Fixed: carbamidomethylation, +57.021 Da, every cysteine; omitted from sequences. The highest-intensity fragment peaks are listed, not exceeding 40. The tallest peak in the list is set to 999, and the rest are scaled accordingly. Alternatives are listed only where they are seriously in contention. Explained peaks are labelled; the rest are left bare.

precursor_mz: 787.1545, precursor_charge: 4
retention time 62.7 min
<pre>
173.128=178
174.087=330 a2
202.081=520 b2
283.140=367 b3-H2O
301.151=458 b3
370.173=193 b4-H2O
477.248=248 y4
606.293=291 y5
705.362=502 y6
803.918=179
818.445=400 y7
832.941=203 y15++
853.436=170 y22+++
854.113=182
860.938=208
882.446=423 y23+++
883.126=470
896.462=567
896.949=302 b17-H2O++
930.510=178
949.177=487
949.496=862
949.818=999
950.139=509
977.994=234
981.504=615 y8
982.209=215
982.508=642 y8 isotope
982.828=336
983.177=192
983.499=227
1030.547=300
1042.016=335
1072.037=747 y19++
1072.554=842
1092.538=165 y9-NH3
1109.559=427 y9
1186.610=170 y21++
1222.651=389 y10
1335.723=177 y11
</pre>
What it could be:
* NSVSLSWTKPEHDGGSKIIQYIVEMQAK [almost certain]
Modified residues: none
Elemental formula: C139H221N37O44S
Monoisotopic mass: 3144.5914 Da
Backbone bonds with an ion: 15 of 27
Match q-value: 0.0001
Neutral mass: 3144.589 Da

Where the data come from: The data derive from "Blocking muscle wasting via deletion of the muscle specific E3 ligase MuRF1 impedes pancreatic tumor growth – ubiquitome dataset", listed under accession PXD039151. The sample under study is from Mus musculus. Sample details: material: tibialis anterior muscle (pooled); extract: diGly (K-ε-GG) ubiquitin remnant peptide enrichment. The protease here was trypsin. Which instrument and fragmentation? Orbitrap Fusion Lumos and HCD.